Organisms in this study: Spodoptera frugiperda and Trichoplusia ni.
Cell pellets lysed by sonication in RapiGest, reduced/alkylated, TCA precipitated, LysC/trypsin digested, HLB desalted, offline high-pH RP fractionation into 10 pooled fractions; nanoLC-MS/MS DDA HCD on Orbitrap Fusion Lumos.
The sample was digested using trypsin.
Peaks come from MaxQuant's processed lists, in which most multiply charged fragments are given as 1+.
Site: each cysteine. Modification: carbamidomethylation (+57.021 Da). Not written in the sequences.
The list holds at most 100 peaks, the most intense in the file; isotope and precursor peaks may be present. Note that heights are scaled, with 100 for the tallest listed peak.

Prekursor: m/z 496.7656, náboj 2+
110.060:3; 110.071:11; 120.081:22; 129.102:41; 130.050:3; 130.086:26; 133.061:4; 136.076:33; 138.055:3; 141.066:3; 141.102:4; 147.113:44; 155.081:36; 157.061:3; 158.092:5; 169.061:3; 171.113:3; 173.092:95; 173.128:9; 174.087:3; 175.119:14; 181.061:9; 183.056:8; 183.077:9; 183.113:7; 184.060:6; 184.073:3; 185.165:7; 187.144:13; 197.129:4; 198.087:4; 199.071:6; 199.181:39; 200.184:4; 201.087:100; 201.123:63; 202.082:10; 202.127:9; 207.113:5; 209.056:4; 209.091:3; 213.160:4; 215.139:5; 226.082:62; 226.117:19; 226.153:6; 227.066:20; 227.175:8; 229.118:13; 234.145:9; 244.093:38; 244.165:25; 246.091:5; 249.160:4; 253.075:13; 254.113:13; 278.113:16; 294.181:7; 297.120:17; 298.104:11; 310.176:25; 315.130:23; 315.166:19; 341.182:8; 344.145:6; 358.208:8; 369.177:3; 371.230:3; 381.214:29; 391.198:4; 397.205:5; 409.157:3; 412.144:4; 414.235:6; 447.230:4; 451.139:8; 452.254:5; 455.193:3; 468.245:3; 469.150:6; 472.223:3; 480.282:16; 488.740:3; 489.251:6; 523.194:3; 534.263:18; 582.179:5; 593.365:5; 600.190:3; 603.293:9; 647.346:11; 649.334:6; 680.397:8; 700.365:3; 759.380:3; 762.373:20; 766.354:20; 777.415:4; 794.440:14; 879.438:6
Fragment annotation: 147.11 y1+, 244.17 y2+, 358.21 y3+, 489.25 y4+, 603.29 y5+, 766.35 y6+, 879.44 y7+, 227.18 b2+, 129.10 y1-H2O+, 130.09 y1-NH3+, 226.15 y2-H2O+, 341.18 y3-NH3+, 472.22 y4-NH3+, 199.18 a2+, 136.08 imm(Y), 200.18 a2+ isotope
Top hit: ILYNMNPK (0.99)
Modified residues: none | Molecular formula: C45H73N11O12S | Error: +0.6 ppm | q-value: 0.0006 | Precursor neutral mass: 991.517 Da